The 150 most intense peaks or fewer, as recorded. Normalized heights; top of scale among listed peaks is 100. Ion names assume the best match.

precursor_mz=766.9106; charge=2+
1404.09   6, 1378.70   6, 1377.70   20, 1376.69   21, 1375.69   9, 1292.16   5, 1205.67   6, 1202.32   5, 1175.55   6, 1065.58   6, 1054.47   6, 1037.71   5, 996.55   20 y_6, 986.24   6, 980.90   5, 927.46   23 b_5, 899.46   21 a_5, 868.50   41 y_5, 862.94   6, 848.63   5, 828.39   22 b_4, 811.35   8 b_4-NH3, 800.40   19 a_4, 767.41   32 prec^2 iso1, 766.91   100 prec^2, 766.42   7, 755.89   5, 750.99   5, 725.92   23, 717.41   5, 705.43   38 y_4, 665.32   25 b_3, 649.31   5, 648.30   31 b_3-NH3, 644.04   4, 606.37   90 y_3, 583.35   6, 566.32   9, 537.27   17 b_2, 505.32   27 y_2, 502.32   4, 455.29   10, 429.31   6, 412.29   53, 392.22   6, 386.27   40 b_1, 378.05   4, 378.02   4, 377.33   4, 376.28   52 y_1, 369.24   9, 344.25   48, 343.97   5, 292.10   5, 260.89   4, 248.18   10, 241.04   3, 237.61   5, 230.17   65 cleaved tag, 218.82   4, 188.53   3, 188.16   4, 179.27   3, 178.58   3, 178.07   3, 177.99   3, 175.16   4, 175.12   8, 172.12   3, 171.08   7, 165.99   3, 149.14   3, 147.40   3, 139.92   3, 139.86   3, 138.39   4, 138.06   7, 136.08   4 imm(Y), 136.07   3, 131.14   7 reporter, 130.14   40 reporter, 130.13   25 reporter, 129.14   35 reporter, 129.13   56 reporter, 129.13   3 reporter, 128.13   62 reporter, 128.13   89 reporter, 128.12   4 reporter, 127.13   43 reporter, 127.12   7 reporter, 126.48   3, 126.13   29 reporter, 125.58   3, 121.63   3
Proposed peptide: [+229.1629]-RC[+47.9847]QYVTEK[+229.1629]
Confidence: strong
Close rivals: none
Mods: a TMT 6/10/11-plex tag on the N-terminus, trioxidation on C2 and a TMT 6/10/11-plex tag on K8; Theoretical neutral mass: 1531.8070 Da; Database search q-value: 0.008; Measured neutral mass: 1531.807 Da; Order taken from the database: none

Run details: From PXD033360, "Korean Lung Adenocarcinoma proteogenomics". The material is from Homo sapiens. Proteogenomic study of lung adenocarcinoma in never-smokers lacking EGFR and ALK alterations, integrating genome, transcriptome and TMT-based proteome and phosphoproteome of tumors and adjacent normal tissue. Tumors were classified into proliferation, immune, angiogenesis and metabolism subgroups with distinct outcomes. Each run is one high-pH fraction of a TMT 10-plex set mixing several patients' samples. Sample conditions: material: lung tissue; clinical group: never-smoker lung adenocarcinoma without EGFR or ALK alteration; extract: tryptic peptides, high-pH reversed-phase fraction, global proteome; fraction: 8. Protease for the digest: trypsin. Fragmentation by HCD; spectra measured on Q Exactive.